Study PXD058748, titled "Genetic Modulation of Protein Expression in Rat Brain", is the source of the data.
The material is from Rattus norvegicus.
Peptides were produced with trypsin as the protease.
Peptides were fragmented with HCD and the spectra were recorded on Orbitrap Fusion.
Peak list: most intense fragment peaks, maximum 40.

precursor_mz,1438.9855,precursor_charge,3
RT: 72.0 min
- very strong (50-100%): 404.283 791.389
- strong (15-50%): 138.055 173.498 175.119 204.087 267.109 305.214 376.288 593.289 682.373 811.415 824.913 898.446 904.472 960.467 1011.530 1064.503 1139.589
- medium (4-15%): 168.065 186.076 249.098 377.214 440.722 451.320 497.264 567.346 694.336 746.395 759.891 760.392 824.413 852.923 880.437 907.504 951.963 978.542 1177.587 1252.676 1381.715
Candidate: (tmtpro)-VYDESIQLEHEGTNPC(cam)SVNNGDC(cam)SQLC(cam)LPTSETTR
How sure: 99%
Next best: none close
Molecular formula: C170[13C]7H281N49[15N]2O68S3 | Calculated monoisotopic mass: 4313.9436 Da | Precursor error: -2.1 ppm | Backbone bonds with an ion: 21 of 34 | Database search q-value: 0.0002 | From protein: Prolow-density lipoprotein receptor-related protein 1 (Lrp1, G3V928) | Location: 1836-1870 | Protein's organism: Rattus norvegicus | Neutral mass: 4313.935 Da | Order taken from the database: T13-N14, P15-Q25, S31-E32
Fragment ions: 175.119 (y1), 249.098 (internal EH-H2O), 267.109 (internal EH), 305.214 (whole tag), 376.288 (a1), 377.214 (y3), 404.283 (b1), 567.346 (b2), 593.289 (y5), 682.373 (b3), 694.336 (y6), 759.891 (b10²⁺), 760.392 (b10²⁺ isotope), 791.389 (y7), 811.415 (b4), 824.413 (b11²⁺), 824.913 (b11²⁺ isotope), 852.923 (b12²⁺), 880.437 (b5-H2O), 898.446 (b5), 904.472 (y8), 951.963 (b14-NH3²⁺), 960.467 (b14²⁺), 1011.530 (b6), 1064.503 (y9), 1139.589 (b7), 1177.587 (y10), 1252.676 (b8), 1381.715 (b9)